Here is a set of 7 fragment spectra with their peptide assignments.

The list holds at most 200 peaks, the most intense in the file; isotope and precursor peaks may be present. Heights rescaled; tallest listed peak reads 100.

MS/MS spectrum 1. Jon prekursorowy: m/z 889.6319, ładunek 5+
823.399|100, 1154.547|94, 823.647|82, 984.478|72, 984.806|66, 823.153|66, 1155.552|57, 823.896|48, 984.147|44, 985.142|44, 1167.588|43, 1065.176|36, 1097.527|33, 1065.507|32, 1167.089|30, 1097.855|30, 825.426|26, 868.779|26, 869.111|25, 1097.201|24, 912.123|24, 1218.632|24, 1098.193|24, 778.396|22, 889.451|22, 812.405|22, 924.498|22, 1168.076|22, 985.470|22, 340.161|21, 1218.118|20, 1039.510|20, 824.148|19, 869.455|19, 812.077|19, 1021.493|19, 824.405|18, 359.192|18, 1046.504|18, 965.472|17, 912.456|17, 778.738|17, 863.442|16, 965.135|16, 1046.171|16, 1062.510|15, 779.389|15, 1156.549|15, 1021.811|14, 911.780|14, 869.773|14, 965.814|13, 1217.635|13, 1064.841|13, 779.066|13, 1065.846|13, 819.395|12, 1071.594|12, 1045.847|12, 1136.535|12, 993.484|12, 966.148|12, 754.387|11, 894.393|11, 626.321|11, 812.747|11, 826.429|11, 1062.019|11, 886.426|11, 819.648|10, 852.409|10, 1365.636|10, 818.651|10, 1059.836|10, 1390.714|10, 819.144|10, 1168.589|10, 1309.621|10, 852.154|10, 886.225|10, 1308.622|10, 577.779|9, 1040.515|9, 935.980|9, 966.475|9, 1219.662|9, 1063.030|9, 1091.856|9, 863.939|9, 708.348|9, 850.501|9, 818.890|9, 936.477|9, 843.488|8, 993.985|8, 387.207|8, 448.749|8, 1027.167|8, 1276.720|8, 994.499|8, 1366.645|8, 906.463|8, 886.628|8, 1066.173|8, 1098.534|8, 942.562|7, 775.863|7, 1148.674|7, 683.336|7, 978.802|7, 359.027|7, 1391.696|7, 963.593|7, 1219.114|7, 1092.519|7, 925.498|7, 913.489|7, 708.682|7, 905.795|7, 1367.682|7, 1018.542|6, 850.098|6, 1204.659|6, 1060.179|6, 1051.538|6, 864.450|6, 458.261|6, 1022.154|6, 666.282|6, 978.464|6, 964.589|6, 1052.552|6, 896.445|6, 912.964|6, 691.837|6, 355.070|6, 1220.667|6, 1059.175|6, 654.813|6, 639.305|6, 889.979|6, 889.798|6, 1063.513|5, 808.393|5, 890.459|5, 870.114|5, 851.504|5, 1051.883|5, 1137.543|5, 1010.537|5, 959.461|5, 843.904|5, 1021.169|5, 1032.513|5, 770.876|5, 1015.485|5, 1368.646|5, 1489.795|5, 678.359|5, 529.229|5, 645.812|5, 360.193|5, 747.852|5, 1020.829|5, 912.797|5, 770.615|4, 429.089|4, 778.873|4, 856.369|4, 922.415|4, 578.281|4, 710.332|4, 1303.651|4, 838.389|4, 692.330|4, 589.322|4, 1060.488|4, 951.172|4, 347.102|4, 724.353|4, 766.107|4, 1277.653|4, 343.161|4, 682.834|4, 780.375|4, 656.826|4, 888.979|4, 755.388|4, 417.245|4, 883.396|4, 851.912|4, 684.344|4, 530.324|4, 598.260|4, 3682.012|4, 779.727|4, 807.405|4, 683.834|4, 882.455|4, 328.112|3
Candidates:
  FLLDHGAAVDDPGGQGC(cam)EGITPLHDALNC(cam)GHFEVAELLLER with an M+1 precursor (98%)
Peak assignments: 1154.55 [b11], 984.48 [y26+++ isotope], 984.81 [y26+++ 2nd isotope], 1155.55 [b11 isotope], 984.15 [y26+++], 985.14 [y26+++ 3rd isotope], 1167.59 [y20++ isotope], 1065.18 [y29+++ isotope], 1097.53 [y30+++ isotope], 1065.51 [y29+++ 2nd isotope], 1167.09 [y20++], 1097.86 [y30+++ 2nd isotope], 825.43 [b8], 868.78 [y23+++], 869.11 [y23+++ isotope], 1097.20 [y30+++], 912.12 [y24+++ isotope], 1218.63 [y21++ 2nd isotope], 1098.19 [y30+++ 3rd isotope], 778.40 [y20+++], 812.41 [y21+++ isotope], 924.50 [b9], 1168.08 [y20++ 2nd isotope], 340.16 [int. PGGQ], 1218.12 [y21++ isotope], 1039.51 [b10], 869.46 [y23+++ 2nd isotope], 812.08 [y21+++], 1021.49 [b10-H2O], 1046.50 [y28+++ 2nd isotope], 965.47 [y25+++ isotope], 912.46 [y24+++ 2nd isotope], 778.74 [y20+++ isotope], 965.14 [y25+++], 1046.17 [y28+++ isotope], 1062.51 [y18++ isotope], 779.39 [y20+++ 3rd isotope], 1156.55 [b11 2nd isotope], 911.78 [y24+++], 965.81 [y25+++ 2nd isotope], 1217.64 [y21++], 1064.84 [y29+++], 779.07 [y20+++ 2nd isotope], 1065.85 [y29+++ 3rd isotope], 1071.59 [y9], 1045.85 [y28+++], 1136.54 [b11-H2O], 993.48 [y17++], 966.15 [y25+++ 3rd isotope], 754.39 [b7], 626.32 [b5], 812.75 [y21+++ 2nd isotope], 826.43 [b8 isotope], 1062.02 [y18++], 1365.64 [b14], 1168.59 [y20++ 3rd isotope], 1309.62 [b13 isotope], 1308.62 [b13], 577.78 [b11++], 1040.52 [b10 isotope], 935.98 [y16++], 708.35 [y18+++], 936.48 [y16++ isotope], 843.49 [y7], 993.99 [y17++ isotope], 994.50 [y17++ 2nd isotope], 1366.65 [b14 isotope], 906.46 [b9-H2O], 942.56 [y8], 775.86 [b16++], 683.34 [b6], 1219.11 [y21++ 3rd isotope], 925.50 [b9 isotope], 708.68 [y18+++ isotope], 654.81 [b13++], 1137.54 [b11-H2O isotope], 843.90 [y14++], 678.36 [y11++], 645.81 [b13-H2O++], 912.80 [y24+++ 3rd isotope], 578.28 [b11++ isotope], 347.10 [int. GC(cam)E], 755.39 [b7 isotope], 417.25 [y3], 684.34 [b6 isotope], 530.32 [y4], 807.41 [b8-H2O], 328.11 [int. DDP]

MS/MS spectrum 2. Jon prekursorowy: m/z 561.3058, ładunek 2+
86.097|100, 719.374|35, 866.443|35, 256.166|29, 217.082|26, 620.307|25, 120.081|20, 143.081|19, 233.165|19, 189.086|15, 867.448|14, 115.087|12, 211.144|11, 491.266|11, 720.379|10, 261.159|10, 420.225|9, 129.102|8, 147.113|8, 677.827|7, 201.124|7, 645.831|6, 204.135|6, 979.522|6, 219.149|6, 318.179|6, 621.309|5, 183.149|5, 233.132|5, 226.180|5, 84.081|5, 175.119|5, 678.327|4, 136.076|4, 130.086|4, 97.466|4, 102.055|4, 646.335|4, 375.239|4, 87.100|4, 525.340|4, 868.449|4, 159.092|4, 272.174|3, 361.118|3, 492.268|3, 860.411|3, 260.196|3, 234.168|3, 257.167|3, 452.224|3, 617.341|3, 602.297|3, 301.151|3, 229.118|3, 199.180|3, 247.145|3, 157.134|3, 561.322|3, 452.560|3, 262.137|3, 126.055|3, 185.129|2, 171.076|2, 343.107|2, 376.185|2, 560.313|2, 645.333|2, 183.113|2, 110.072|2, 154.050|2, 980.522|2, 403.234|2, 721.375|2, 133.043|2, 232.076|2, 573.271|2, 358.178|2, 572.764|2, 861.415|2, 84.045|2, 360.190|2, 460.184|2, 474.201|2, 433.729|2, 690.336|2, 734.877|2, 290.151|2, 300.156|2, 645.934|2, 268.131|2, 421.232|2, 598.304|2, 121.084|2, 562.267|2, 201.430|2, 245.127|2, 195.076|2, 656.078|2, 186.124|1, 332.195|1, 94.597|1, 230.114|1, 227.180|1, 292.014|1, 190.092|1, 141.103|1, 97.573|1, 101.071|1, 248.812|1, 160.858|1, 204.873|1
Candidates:
  AALFVEAC(cam)LK (99%)
Peak assignments: 86.10 [imm(L/I)], 719.37 [y6], 866.44 [y7], 256.17 [b3], 620.31 [y5], 120.08 [imm(F)], 143.08 [b2], 233.17 [int. LF-CO], 867.45 [y7 isotope], 115.09 [a2], 491.27 [y4], 720.38 [y6 isotope], 261.16 [int. LF], 420.23 [y3], 129.10 [y1-H2O], 147.11 [y1], 201.12 [int. VE-CO], 979.52 [y8], 219.15 [int. FV-CO], 621.31 [y5 isotope], 84.08 [imm(K-NH3)], 130.09 [y1-NH3], 102.06 [imm(E)], 375.24 [a4], 87.10 [imm(L/I) isotope], 868.45 [y7 2nd isotope], 361.12 [int. EAC(cam)], 492.27 [y4 isotope], 260.20 [y2], 234.17 [int. LF-CO isotope], 257.17 [b3 isotope], 602.30 [y5-H2O], 229.12 [int. VE], 247.15 [int. FV], 157.13 [int. AL-CO], 185.13 [int. AL], 343.11 [int. EAC(cam)-H2O], 376.19 [int. FVE], 980.52 [y8 isotope], 403.23 [b4], 721.38 [y6 2nd isotope], 133.04 [imm(C(cam))], 232.08 [int. AC(cam)], 358.18 [int. FVE-H2O], 84.05 [imm(E-H2O)], 360.19 [y6++], 460.18 [int. VEAC(cam)], 474.20 [int. EAC(cam)L], 433.73 [y7++], 300.16 [int. VEA], 421.23 [y3 isotope], 121.08 [imm(F) isotope], 332.20 [int. ALF]

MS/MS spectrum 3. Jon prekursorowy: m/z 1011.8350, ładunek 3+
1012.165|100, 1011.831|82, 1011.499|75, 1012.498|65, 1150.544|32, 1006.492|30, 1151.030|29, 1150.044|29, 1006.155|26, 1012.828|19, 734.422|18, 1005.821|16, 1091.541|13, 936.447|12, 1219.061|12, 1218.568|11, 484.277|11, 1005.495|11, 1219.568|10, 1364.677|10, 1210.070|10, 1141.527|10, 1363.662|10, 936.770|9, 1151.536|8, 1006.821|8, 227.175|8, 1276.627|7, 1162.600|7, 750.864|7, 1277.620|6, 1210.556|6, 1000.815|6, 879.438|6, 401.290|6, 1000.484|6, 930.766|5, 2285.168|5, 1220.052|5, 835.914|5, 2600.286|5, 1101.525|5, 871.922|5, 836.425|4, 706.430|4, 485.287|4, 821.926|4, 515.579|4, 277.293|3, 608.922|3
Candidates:
  LIEQIHPSKDENQHSNASQSLC(cam)DIIR with an M+1 precursor (99%)
Peak assignments: 1012.17 [precursor+++ 2nd isotope], 1011.83 [precursor+++ isotope], 1011.50 [precursor+++], 1012.50 [precursor+++ 3rd isotope], 1150.54 [y20++ isotope], 1006.49 [precursor-H2O+++ 3rd isotope], 1151.03 [y20++ 2nd isotope], 1150.04 [y20++], 1006.16 [precursor-H2O+++ 2nd isotope], 734.42 [b6], 1005.82 [precursor-H2O+++ isotope], 1091.54 [y9], 936.45 [y16++], 1219.06 [y21++ isotope], 1218.57 [y21++], 484.28 [b4], 1005.50 [precursor-H2O+++], 1219.57 [y21++ 2nd isotope], 1364.68 [y12 isotope], 1210.07 [y21-NH3++], 1141.53 [y20-NH3++], 1363.66 [y12], 1151.54 [y20++ 3rd isotope], 227.18 [b2], 1276.63 [y11], 1162.60 [y10], 750.86 [y13++], 1277.62 [y11 isotope], 1210.56 [y21-NH3++ isotope], 401.29 [y3], 1220.05 [y21++ 3rd isotope], 1101.53 [y19++], 871.92 [y15++], 706.43 [a6], 485.29 [b4 isotope]

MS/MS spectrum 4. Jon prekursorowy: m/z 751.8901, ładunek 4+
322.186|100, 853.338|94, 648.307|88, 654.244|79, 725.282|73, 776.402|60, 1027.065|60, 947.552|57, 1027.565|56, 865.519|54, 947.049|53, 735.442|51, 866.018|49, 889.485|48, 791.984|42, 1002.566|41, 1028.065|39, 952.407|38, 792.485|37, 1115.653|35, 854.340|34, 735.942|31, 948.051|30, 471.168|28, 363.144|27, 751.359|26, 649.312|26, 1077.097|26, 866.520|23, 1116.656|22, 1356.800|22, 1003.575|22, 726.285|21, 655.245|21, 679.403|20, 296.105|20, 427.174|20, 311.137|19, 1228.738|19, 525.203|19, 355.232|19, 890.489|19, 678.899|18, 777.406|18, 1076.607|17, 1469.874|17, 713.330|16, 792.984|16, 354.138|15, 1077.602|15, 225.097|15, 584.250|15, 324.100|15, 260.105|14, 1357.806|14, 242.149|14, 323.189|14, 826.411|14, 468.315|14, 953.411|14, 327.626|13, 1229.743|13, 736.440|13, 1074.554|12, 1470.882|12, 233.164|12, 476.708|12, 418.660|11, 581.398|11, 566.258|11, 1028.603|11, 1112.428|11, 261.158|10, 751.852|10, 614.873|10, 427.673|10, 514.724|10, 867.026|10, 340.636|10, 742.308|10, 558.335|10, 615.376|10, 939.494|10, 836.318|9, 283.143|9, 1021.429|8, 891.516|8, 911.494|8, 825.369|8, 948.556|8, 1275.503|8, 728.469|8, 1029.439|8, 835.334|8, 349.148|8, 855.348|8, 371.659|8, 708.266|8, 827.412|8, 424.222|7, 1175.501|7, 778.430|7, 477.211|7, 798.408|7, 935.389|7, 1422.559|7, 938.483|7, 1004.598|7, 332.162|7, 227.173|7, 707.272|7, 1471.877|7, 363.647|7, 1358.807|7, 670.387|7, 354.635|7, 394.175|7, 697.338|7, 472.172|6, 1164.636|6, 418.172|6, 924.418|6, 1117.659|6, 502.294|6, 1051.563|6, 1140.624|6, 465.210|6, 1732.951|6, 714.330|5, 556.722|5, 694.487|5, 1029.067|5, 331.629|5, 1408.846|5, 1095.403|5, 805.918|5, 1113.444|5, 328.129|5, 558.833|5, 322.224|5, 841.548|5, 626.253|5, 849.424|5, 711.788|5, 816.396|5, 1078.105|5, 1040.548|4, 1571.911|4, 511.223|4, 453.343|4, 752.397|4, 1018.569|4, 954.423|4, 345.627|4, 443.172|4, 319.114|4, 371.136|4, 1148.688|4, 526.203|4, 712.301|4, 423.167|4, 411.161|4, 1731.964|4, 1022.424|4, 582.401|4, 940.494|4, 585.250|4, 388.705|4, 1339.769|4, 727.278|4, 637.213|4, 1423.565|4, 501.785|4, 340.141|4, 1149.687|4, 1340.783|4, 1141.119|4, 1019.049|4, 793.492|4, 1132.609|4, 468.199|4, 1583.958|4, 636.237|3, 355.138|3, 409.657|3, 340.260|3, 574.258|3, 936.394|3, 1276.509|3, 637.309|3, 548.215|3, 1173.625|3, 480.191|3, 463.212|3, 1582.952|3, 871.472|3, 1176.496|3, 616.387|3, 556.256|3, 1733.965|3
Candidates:
  SHEGNEAQVC(cam)YFIIQLLLLKPNDFR (99%)
Peak assignments: 322.19 [y2], 853.34 [b8], 648.31 [y5], 654.24 [b6], 725.28 [b7], 776.40 [y6], 1027.07 [y16++], 947.55 [y15++ isotope], 1027.57 [y16++ isotope], 865.52 [y14++], 947.05 [y15++], 735.44 [y12++], 866.02 [y14++ isotope], 889.49 [y7], 791.98 [y13++], 1002.57 [y8], 1028.07 [y16++ 2nd isotope], 952.41 [b9], 792.49 [y13++ isotope], 1115.65 [y9], 854.34 [b8 isotope], 735.94 [y12++ isotope], 948.05 [y15++ 2nd isotope], 471.17 [int. C(cam)YF], 363.14 [b7++], 649.31 [y5 isotope], 1077.10 [y17++ isotope], 866.52 [y14++ 2nd isotope], 1116.66 [y9 isotope], 1356.80 [y11], 1003.58 [y8 isotope], 726.29 [b7 isotope], 655.25 [b6 isotope], 679.40 [y11++ isotope], 296.11 [int. C(cam)Y-CO], 427.17 [b8++], 311.14 [int. YF], 1228.74 [y10], 525.20 [b5], 355.23 [int. IIQ], 890.49 [y7 isotope], 678.90 [y11++], 777.41 [y6 isotope], 1076.61 [y17++], 1469.87 [y12], 792.98 [y13++ 2nd isotope], 354.14 [b3], 1077.60 [y17++ 2nd isotope], 225.10 [b2], 584.25 [int. C(cam)YFI], 324.10 [int. C(cam)Y], 260.11 [int. VC(cam)], 1357.81 [y11 isotope], 242.15 [int. IQ], 323.19 [y2 isotope], 468.32 [int. IIQL], 953.41 [b9 isotope], 327.63 [b6++], 1229.74 [y10 isotope], 736.44 [y12++ 2nd isotope], 1470.88 [y12 isotope], 233.16 [int. FI-CO], 476.71 [b9++], 418.66 [b8-NH3++], 1112.43 [b10], 261.16 [int. FI], 614.87 [y10++], 427.67 [b8++ isotope], 867.03 [y14++ 3rd isotope], 558.34 [y9++], 615.38 [y10++ isotope], 836.32 [b8-NH3], 283.14 [int. YF-CO], 948.56 [y15++ 3rd isotope], 1275.50 [b11], 835.33 [b8-H2O], 855.35 [b8 2nd isotope], 424.22 [int. YFI], 477.21 [b9++ isotope], 935.39 [b9-NH3], 1422.56 [b12], 227.17 [int. II], 707.27 [b7-H2O], 1471.88 [y12 2nd isotope], 363.65 [b7++ isotope], 1358.81 [y11 2nd isotope], 670.39 [y11-NH3++], 354.64 [b7-NH3++], 472.17 [int. C(cam)YF isotope], 418.17 [b8-H2O++], 924.42 [a9], 1117.66 [y9 2nd isotope], 502.29 [int. FIIQ], 1140.62 [y18++], 556.72 [b10++], 1095.40 [b10-NH3], 1113.44 [b10 isotope], 328.13 [b6++ isotope], 558.83 [y9++ isotope], 626.25 [a6], 711.79 [b12++], 1078.11 [y17++ 3rd isotope], 453.34 [int. LLLL], 954.42 [b9 2nd isotope], 319.11 [b6-NH3++], 526.20 [b5 isotope], 712.30 [b12++ isotope], 423.17 [int. VC(cam)Y], 411.16 [b4], 585.25 [int. C(cam)YFI isotope], 388.71 [y6++], 1339.77 [y11-NH3], 727.28 [b7 2nd isotope], 637.21 [b6-NH3], 1423.57 [b12 isotope], 501.79 [y8++], 1340.78 [y11-NH3 isotope], 1141.12 [y18++ isotope], 793.49 [y13++ 3rd isotope], 468.20 [b9-NH3++], 1583.96 [y13 isotope], 636.24 [b6-H2O], 355.14 [b7-NH3++ isotope], 340.26 [int. LLL], 936.39 [b9-NH3 isotope], 1276.51 [b11 isotope], 548.22 [b10-NH3++], 1582.95 [y13], 871.47 [y7-H2O]

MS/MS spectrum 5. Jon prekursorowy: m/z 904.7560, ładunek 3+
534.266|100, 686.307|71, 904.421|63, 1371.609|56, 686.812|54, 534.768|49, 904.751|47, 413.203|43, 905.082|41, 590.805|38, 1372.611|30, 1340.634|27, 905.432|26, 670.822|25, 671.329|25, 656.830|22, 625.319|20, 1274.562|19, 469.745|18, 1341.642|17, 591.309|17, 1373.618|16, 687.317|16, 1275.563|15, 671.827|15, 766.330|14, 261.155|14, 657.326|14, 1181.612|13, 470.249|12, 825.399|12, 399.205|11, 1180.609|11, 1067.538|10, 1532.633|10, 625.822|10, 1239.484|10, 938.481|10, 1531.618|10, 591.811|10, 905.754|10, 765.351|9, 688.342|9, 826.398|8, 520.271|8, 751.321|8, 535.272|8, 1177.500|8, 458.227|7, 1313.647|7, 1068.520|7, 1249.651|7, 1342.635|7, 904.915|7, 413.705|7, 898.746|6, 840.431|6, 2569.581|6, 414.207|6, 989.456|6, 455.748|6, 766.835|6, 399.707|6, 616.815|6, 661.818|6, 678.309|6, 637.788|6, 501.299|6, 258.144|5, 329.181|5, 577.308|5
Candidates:
  RPTFEGHIEIC(cam)PPGMSHSAC(cam)SVNK with an M+1 precursor (99%)
Peak assignments: 534.27 [b9++], 686.31 [y13++], 904.42 [precursor+++], 1371.61 [y13], 686.81 [y13++ isotope], 534.77 [b9++ isotope], 904.75 [precursor+++ isotope], 413.20 [b7++], 905.08 [precursor+++ 2nd isotope], 590.81 [b10++], 1372.61 [y13 isotope], 1340.63 [b11], 905.43 [precursor+++ 3rd isotope], 670.82 [b11++], 671.33 [b11++ isotope], 1274.56 [y12], 469.75 [b8++], 1341.64 [b11 isotope], 591.31 [b10++ isotope], 1373.62 [y13 2nd isotope], 687.32 [y13++ 2nd isotope], 1275.56 [y12 isotope], 671.83 [b11++ 2nd isotope], 766.33 [y14++], 261.16 [y2], 1181.61 [b10 isotope], 470.25 [b8++ isotope], 825.40 [b7], 1180.61 [b10], 1067.54 [b9], 1532.63 [y14 isotope], 938.48 [b8], 1531.62 [y14], 591.81 [b10++ 2nd isotope], 765.35 [y7], 688.34 [b6], 826.40 [b7 isotope], 535.27 [b9++ 2nd isotope], 1177.50 [y11], 1342.64 [b11 2nd isotope], 413.71 [b7++ isotope], 898.75 [precursor-NH3+++], 414.21 [b7++ 2nd isotope], 989.46 [y9], 766.84 [y14++ isotope], 661.82 [b11-H2O++], 678.31 [y6], 637.79 [y12++]

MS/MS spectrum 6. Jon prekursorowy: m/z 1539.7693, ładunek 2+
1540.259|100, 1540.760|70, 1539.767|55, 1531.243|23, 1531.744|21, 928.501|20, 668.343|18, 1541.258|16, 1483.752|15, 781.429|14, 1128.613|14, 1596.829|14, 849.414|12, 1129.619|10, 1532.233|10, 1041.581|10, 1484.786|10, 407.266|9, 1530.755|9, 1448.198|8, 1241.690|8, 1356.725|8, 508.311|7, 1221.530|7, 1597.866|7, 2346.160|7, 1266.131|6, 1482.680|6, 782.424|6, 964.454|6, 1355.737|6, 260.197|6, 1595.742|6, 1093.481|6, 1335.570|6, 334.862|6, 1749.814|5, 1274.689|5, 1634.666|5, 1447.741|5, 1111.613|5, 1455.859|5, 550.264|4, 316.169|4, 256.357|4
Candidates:
  LAYSNGKDDEQNFIQNLSLFLC(cam)TFLK (99%)
Peak assignments: 1540.26 [precursor++ isotope], 1540.76 [precursor++ 2nd isotope], 1539.77 [precursor++], 1531.24 [precursor-NH3++], 1531.74 [precursor-NH3++ isotope], 928.50 [y7], 668.34 [y5], 1541.26 [precursor++ 3rd isotope], 781.43 [y6], 1128.61 [y9], 849.41 [b8], 1129.62 [y9 isotope], 1532.23 [precursor-NH3++ 2nd isotope], 1041.58 [y8], 407.27 [y3], 1530.76 [precursor-H2O++], 1241.69 [y10], 1356.73 [y11 isotope], 508.31 [y4], 1221.53 [b11], 1482.68 [b13], 782.42 [y6 isotope], 964.45 [b9], 1355.74 [y11], 260.20 [y2], 1595.74 [b14], 1093.48 [b10], 1335.57 [b12], 1447.74 [y24++], 1111.61 [y9-NH3]

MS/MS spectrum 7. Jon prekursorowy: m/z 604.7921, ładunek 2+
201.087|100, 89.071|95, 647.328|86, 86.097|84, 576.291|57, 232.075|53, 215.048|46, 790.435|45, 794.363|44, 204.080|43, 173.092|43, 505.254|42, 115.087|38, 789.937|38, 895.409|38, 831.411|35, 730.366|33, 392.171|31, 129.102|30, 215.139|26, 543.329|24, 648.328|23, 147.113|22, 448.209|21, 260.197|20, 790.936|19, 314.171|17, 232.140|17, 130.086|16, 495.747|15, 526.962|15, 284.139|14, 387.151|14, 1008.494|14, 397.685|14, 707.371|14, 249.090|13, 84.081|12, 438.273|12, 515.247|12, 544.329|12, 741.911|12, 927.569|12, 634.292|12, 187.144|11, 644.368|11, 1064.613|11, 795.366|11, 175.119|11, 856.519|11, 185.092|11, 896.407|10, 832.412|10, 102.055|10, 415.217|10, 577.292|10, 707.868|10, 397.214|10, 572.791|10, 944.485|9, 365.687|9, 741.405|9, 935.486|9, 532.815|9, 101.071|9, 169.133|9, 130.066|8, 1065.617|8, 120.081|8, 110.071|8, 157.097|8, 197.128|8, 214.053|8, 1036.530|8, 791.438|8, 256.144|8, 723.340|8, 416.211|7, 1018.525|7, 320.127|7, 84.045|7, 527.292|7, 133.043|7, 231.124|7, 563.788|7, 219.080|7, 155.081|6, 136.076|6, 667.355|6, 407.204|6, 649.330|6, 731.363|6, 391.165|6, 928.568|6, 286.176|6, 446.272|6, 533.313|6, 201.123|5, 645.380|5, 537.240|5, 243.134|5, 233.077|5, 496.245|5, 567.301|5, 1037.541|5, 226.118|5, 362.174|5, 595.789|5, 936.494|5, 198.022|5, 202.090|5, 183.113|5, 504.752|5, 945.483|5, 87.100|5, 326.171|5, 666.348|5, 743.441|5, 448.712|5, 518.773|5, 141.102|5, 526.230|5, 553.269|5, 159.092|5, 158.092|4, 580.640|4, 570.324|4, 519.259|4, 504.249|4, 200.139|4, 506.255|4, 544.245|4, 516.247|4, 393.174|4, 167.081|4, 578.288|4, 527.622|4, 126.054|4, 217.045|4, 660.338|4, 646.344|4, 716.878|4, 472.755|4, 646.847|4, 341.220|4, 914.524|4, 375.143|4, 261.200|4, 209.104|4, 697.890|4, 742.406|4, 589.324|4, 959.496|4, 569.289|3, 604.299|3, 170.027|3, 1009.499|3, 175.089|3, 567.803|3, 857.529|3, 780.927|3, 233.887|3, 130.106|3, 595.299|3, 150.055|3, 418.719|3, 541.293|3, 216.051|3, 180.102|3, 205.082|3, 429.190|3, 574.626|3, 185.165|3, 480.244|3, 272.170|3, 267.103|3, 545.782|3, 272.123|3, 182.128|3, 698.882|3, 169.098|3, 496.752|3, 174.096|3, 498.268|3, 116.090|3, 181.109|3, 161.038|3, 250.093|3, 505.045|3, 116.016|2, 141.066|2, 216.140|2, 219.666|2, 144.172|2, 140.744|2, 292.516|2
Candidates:
  AELTM(ox)AALC(cam)GR (99%)
Peak assignments: 201.09 [b2], 647.33 [y6], 86.10 [imm(L/I)], 576.29 [y5], 794.36 [y7], 173.09 [a2], 505.25 [y4], 895.41 [y8], 831.41 [y8-CH4SO], 730.37 [y7-CH4SO], 392.17 [y3], 648.33 [y6 isotope], 448.21 [y8++], 314.17 [b3], 232.14 [y2], 495.75 [y9-H2O++], 1008.49 [y9], 397.69 [y7++], 795.37 [y7 isotope], 175.12 [y1], 896.41 [y8 isotope], 832.41 [y8-CH4SO isotope], 102.06 [imm(E)], 415.22 [b4], 577.29 [y5 isotope], 572.79 [precursor-CH4SO++], 944.49 [y9-CH4SO], 365.69 [y7-CH4SO++], 416.21 [y8-CH4SO++], 320.13 [int. TM(ox)A], 84.05 [imm(E-H2O)], 133.04 [imm(C(cam))], 649.33 [y6 2nd isotope], 731.36 [y7-CH4SO isotope], 391.17 [int. TM(ox)AA], 286.18 [a3], 496.25 [y9-H2O++ isotope], 362.17 [int. LTM(ox)], 595.79 [precursor-H2O++], 202.09 [b2 isotope], 504.75 [y9++], 945.48 [y9-CH4SO isotope], 87.10 [imm(L/I) isotope], 448.71 [y8++ isotope], 158.09 [y1-NH3], 506.26 [y4 isotope], 544.25 [b5-H2O], 393.17 [y3 isotope], 578.29 [y5 2nd isotope], 472.76 [y9-CH4SO++], 375.14 [y3-NH3], 569.29 [b6-CH4SO], 1009.50 [y9 isotope], 496.75 [y9-H2O++ 2nd isotope], 174.10 [a2 isotope]

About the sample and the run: The sample was sourced from Homo sapiens. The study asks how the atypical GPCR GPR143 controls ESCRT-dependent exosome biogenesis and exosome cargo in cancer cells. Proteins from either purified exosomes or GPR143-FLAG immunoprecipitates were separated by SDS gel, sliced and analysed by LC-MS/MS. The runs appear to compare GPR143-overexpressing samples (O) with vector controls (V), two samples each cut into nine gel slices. The experiment used Q Exactive as its mass spectrometer.